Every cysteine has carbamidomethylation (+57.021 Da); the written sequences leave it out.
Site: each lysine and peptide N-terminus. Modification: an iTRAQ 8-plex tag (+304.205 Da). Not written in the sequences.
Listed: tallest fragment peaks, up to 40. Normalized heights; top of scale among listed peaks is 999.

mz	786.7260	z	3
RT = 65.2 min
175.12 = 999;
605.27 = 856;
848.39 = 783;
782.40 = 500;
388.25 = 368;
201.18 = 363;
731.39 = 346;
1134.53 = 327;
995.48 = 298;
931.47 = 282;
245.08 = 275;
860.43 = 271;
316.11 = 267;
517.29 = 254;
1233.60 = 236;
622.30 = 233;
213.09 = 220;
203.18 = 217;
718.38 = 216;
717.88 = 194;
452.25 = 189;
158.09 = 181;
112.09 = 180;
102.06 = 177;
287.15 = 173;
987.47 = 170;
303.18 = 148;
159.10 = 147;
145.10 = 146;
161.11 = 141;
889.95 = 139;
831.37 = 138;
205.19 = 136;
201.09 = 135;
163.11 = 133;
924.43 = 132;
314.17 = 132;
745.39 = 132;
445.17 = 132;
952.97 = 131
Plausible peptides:
#1 M[Oxidation]EVDEALVFRPEW[Dioxidation]TQR (85%)
Molecular formula: C96[13C]7H160N27[15N]O33S
Calculated monoisotopic mass: 2357.1629 Da
Mass error: -2.8 ppm
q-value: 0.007
Source protein: RCG25289 (Epm2aip1, A6I3J2)
Location: 10-25
Residues the ladder does not order: E2-D4, A6-R10, P11-E12, W13-T14
Matched peaks: {"175.12": "y1 +R", "303.18": "y2 +Q", "622.30": "y4 +W[Dioxidation]T", "848.39": "y6 +PE", "717.88": "y11^2", "782.40": "y12^2 +E", "452.25": "b1 +M[Oxidation]", "924.43": "b5", "158.09": "y1-17", "605.27": "y4-17", "831.37": "y6-17", "987.47": "y7-17", "1134.53": "y8-17", "1233.60": "y9-17", "517.29": "b2-64", "731.39": "b4-64", "931.47": "b6-64", "860.43": "b12-17^2", "201.09": "EA internal", "245.08": "DE internal", "314.17": "EAL internal", "316.11": "DEA internal", "445.17": "PEW[Dioxidation] internal", "102.06": "imm. E", "112.09": "imm. R-17", "718.38": "y11^2+i"}

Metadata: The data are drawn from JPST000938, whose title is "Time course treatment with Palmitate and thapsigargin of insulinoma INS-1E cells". Organism of origin: Rattus rattus. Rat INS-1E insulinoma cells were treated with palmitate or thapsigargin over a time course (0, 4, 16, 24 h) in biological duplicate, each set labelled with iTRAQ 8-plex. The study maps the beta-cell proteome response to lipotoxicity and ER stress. Experimental condition: material: INS-1E insulinoma cells; strain: INS-1E. Proteolysis was carried out with trypsin. The measurements used LTQ Orbitrap Velos as the mass spectrometer and HCD for fragmentation.